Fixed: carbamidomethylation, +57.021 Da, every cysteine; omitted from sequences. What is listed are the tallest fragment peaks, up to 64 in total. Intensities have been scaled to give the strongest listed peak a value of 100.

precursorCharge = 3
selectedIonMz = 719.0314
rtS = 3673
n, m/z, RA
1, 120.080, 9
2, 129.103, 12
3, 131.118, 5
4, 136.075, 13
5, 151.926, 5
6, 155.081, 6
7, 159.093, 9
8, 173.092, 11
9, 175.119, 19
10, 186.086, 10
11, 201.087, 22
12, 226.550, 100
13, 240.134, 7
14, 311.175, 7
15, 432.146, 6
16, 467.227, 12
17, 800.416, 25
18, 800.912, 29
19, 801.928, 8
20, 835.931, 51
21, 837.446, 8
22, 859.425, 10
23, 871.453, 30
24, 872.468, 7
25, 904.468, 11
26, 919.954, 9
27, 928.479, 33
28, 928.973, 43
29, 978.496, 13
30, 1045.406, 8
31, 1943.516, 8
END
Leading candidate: EAVNAAYETTLAQGLRYER
Chance of being right: 0.90
Mods: none
Elemental formula: C93H147N27O32
Calculated mass: 2154.0705 Da
Precursor error: +0.8 ppm
Share of listed intensity explained: 58%
Cleavages seen: 7 of 18
Protein match: Probable enoyl-CoA hydratase, mitochondrial (FOMPIDRAFT_1026546, S8F3B0)
Location: 211-229
Measured neutral mass: 2154.072 Da
Fragment ions: 136.075: immonium Y, 173.092: a2, 175.119: y1, 186.086: internal-NA, 201.087: b2, 467.227: y3, 800.416: y13^2+, 800.912: y13^2+ iso1, 835.931: y14^2+, 871.453: y15^2+, 904.468: y7-NH3, 919.954: y16-NH3^2+, 928.479: y16^2+, 928.973: y16^2+ iso1

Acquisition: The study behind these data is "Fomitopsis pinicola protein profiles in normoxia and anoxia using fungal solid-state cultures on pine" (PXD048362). The sample originates from Fomitopsis pinicola. Digestion was done with trypsin. Measurements were performed with Orbitrap Exploris 480 as the instrument.